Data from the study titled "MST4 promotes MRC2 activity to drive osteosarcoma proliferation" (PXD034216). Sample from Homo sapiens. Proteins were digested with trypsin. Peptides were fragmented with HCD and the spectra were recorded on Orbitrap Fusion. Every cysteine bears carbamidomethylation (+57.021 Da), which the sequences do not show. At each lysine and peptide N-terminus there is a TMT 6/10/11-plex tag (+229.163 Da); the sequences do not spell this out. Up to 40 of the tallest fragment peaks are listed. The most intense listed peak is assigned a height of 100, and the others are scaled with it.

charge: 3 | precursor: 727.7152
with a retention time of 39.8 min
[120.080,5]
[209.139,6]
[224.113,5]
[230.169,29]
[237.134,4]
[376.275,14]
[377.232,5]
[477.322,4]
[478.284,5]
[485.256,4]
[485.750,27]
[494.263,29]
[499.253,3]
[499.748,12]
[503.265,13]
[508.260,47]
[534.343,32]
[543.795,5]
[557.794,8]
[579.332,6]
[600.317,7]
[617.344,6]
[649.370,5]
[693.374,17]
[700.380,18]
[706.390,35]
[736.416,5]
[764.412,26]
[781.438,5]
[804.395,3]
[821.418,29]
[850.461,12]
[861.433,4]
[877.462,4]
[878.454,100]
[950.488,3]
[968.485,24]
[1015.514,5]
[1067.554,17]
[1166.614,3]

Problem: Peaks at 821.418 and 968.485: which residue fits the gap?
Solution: The gap comes to 147.067. The residue that fits is phenylalanine (F), residue mass 147.068.

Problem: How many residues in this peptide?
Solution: Length: 16 residues.

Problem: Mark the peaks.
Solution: y1 376.275 | y2 477.322 | y3 534.343 | y4 649.370 | y5 706.390 | y6 821.418 | y7 968.485 | y8 1067.554 | y9 1166.614 | b2 478.284 | b3 579.332 | b4 693.374 | b5 764.412 | b6 878.454 | b7 1015.514 | b7++ 508.260 | b8++ 557.794 | y6-NH3 804.395 | b6-NH3 861.433 | b7-H2O++ 499.253 | b7-NH3++ 499.748 | a5 736.416 | a6 850.461 | int(HV-CO) 209.139 | int(HV) 237.134 | F immonium 120.080 | tag ion 230.169

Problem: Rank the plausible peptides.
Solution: FTTNANHVVFN(+0.98)GDGTK (firm)

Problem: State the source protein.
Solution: WD repeat and HMG-box DNA-binding protein 1 (WDHD1, O75717), residues 93 to 108.